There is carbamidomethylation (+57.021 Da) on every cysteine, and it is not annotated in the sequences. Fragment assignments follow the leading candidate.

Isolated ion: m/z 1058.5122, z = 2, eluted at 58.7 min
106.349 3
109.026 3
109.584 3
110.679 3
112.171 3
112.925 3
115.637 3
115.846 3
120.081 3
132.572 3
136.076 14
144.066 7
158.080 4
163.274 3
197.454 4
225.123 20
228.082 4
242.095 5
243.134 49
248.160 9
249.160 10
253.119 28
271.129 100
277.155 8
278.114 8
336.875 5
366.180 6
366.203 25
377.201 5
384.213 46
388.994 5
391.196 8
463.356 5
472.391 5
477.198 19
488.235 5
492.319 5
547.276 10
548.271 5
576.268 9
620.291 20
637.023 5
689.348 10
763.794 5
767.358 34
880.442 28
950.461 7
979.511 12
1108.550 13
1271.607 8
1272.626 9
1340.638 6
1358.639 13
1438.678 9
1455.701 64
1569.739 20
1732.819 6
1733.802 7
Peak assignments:
120.081,imm F
136.076,imm Y
144.066,a(1)
243.134,a(2)
248.160,y(2)
249.160,internal LY-CO
253.119,b(2)-H2O
271.129,b(2)
277.155,internal LY
278.114,internal YN
366.203,b(3)-H2O
377.201,y(3)
384.213,b(3)
391.196,internal LYN
477.198,internal PSYE
488.235,y(4)-H2O
547.276,b(4)
576.268,internal PSYEV
620.291,y(5)
689.348,internal PSYEVL
767.358,y(6)
880.442,y(7)
979.511,y(8)
1108.550,y(9)
1271.607,y(10)
1340.638,y(11)-H2O
1358.639,y(11)
1438.678,y(12)-NH3
1455.701,y(12)
1569.739,y(13)
1732.819,y(14)
First choice: (+42.01)-EVLYNPSYEVLFNEETK
Match probability: 0.85
Close rivals: nothing close
Chemical formula: C97H142N20O33
Calculated mass: 2115.0048 Da
Precursor mass error: +2.4 ppm
From protein: Phosphoenolpyruvate carboxykinase (ATP) (pckA, A0A2D3L7E1)
Residues: 19-35
Species: Prevotella intermedia
Measured neutral mass: 2115.010 Da
Order taken from the database: E1-V2, N13-E14, T16-K17

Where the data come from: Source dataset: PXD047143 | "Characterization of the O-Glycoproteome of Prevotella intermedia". Species of origin: Prevotella intermedia ATCC 25611 = DSM 20706. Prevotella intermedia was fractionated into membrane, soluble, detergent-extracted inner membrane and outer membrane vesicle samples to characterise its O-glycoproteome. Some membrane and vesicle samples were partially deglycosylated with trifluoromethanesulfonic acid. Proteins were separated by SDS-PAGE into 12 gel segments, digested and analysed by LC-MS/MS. Experimental condition: strain: ATCC 25611. Enzyme: trypsin. The measurements were made on Orbitrap Fusion Lumos.